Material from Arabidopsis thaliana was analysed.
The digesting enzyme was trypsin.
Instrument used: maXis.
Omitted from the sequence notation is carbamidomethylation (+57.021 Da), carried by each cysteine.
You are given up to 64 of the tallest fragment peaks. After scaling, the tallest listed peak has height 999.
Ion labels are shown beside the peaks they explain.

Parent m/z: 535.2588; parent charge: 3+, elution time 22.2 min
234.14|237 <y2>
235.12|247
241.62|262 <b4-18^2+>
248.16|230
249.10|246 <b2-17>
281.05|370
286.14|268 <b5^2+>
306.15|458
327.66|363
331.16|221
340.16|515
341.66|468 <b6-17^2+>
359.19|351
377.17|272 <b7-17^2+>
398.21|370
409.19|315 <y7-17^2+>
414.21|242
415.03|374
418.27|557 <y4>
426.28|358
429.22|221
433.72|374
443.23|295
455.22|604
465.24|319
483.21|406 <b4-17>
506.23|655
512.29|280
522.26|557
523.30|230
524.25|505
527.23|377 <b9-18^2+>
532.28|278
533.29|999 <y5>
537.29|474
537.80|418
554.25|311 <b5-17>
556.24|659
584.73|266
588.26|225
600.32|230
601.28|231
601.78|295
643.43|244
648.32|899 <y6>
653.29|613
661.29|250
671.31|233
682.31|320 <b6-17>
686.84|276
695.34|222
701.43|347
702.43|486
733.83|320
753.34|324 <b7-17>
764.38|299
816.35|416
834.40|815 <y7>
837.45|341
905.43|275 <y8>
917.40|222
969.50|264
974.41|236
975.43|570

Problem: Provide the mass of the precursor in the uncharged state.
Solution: Taking the proton mass 1.00728 off the m/z and then multiplying by 3 gives 1602.755 Da.

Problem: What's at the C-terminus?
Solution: Lysine, K.

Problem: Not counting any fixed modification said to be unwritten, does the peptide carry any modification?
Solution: No.

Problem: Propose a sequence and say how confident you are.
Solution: QHPHAQAWDDALSK
Conf.: 0.99
Further peaks fit a co-eluting peptide: SM(ox)AALHGTYEEGYR, 3+, precursor 534.24. Ions: 524.25 (y4), 653.29 (y5), 816.35 (y6), 917.40 (y7)